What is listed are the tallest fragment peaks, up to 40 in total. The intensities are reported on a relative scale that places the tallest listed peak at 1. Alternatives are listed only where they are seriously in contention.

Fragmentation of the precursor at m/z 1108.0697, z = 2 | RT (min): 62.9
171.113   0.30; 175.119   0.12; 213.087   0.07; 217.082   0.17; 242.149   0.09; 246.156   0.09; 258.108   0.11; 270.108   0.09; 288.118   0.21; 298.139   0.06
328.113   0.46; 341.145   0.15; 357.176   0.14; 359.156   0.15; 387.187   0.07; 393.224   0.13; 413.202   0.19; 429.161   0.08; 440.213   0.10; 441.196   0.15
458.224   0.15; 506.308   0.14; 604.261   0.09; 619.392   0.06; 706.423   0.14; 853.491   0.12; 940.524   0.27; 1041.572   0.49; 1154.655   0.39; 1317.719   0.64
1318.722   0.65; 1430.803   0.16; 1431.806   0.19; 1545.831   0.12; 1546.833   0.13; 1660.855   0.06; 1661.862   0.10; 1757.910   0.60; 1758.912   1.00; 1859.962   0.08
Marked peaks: 1758.912 y15 isotope, 1318.722 y11 isotope, 1317.719 y11, 1757.910 y15, 1041.572 y9, 328.113 int. PDD, 1154.655 y10, 171.113 b2, 940.524 y8, 288.118 int. ADT, 1431.806 y12 isotope, 217.082 int. DT, 1430.803 y12, 359.156 int. AADT, 441.196 int. PDDI, 458.224 b5, 506.308 y4, 357.176 b4, 706.423 y6, 393.224 y3, 1546.833 y13 isotope, 853.491 y7, 1545.831 y13, 175.119 y1, 258.108 int. AAD, 440.213 b5-H2O, 1661.862 y14 isotope, 246.156 y2, 242.149 b3, 270.108 int. ADT-H2O, 604.261 int. PDDIY, 429.161 int. DTPD, 213.087 int. PD, 1660.855 y14, 619.392 y5
Candidate: VAADTPDDIYLTSFSILFAR 0.99
Modifications: none | Chemical formula: C102H155N23O32 | Monoisotopic mass: 2214.1208 Da | Mass error: +1.8 ppm | Bonds covered: 18 of 19 | Precursor neutral mass: 2214.125 Da | Stretches of unproven order: V1-A2

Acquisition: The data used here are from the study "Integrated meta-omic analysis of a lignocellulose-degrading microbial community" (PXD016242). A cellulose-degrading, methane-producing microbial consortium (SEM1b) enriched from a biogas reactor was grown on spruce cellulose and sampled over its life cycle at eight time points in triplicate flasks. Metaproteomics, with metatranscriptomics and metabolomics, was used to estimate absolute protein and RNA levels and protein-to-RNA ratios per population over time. Recorded for this sample: organism: SEM1b microbial consortium (Ruminiclostridium thermocellum, Coprothermobacter proteolyticus, Methanothermobacter thermautotrophicus and others); material: cells from culture; medium: spruce cellulose medium; time: 18 h. The protease used was trypsin. The peptide ions were fragmented by HCD; the mass spectrometer was Q Exactive.